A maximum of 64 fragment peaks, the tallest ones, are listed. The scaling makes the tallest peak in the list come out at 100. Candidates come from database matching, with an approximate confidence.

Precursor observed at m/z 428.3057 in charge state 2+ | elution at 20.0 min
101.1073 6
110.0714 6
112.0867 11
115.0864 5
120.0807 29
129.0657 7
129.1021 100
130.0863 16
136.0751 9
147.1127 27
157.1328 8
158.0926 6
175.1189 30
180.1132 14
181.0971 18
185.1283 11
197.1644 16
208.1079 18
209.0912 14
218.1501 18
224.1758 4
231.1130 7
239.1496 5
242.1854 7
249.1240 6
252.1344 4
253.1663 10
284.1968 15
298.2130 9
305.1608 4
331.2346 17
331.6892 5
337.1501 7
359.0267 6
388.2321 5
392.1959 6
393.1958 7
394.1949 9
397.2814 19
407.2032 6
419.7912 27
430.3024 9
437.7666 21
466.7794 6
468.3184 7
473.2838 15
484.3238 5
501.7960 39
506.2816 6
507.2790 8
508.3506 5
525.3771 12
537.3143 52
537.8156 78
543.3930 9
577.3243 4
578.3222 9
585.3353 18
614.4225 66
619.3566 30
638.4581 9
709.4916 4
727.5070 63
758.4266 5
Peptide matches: {"KLALVLAK": "99%"}
Modified residues: none | Share of listed intensity explained: 43% | Bond coverage: 7 of 7 | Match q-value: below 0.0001 | Order taken from the database: none
Matched peaks: y1 (147.1127), y2 (218.1501), y3 (331.2346), y4 (430.3024), y5 (543.3930), y6 (614.4225), y7 (727.5070), b2 (242.1854), b5 (525.3771), b6 (638.4581), b7 (709.4916), y1-H2O (129.1021), y1-NH3 (130.0863), b2-H2O (224.1758), b5-NH3 (508.3506), a1 (101.1073), parent-NH3++ (419.7912), internal ALV (284.1968), internal LAL (298.2130), internal LALV (397.2814)

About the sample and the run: The sample material stems from Akkermansia muciniphila ATCC BAA-835. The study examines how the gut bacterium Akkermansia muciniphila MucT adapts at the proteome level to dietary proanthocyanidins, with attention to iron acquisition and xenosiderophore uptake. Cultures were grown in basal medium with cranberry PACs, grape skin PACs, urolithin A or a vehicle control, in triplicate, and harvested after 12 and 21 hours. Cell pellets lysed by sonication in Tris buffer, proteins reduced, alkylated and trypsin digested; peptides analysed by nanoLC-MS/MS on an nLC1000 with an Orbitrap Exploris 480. The sample: strain: MucT (ATCC BAA-835); material: cells; medium: basal medium; treatment: vehicle control; time: 21 h. Cleaved with trypsin. Precursors were fragmented using HCD; instrument: Orbitrap Exploris 480.